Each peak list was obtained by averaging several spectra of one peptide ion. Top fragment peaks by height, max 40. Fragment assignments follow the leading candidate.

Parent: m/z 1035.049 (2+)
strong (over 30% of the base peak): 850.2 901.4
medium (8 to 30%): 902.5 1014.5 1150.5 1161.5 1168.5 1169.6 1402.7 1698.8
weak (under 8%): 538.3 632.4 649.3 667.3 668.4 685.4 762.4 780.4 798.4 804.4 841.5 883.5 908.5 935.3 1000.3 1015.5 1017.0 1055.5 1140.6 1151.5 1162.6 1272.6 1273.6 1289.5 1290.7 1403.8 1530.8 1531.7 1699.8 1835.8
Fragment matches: 632.4 is y(6) | 804.4 is y(8) | 901.4 is y(9) | 1014.5 is y(10) | 1161.5 is y(11) | 1289.5 is y(12) | 1402.7 is y(13) | 1530.8 is y(15) | 1698.8 is y(17) | 850.2 is y(17)^2+ | 935.3 is y(19)^2+ | 667.3 is b(8) | 780.4 is b(9) | 908.5 is b(10) | 1055.5 is b(11) | 1168.5 is b(12) | 1835.8 is b(19) | 883.5 is y(9)-H2O | 1272.6 is y(12)-NH3 | 649.3 is b(8)-H2O | 762.4 is b(9)-H2O | 1150.5 is b(12)-H2O | 1140.6 is a(12) | 902.5 is y(9) 13C | 1015.5 is y(10) 13C | 1162.6 is y(11) 13C | 1169.6 is b(12) 13C | 1273.6 is y(12)-NH3 13C | 1290.7 is y(12) 13C | 1403.8 is y(13) 13C | 1531.7 is y(15) 13C | 1699.8 is y(17) 13C
Interpretation: EAGLPAGALQFIPGDAVEVSK
Probability: 99%
Chemical formula: C93H149N23O30
Matched intensity: 92%
Bonds covered: 11 of 20
Taxon: Schizosaccharomyces pombe
Order taken from the database: E1-A2, G3-L4, P5-A6, G7-A8, G14-D15, A16-V19, S20-K21

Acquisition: Source species: Schizosaccharomyces pombe. Fragmentation by CID. Fragments were measured at unit resolution, so match them within 0.5 m/z.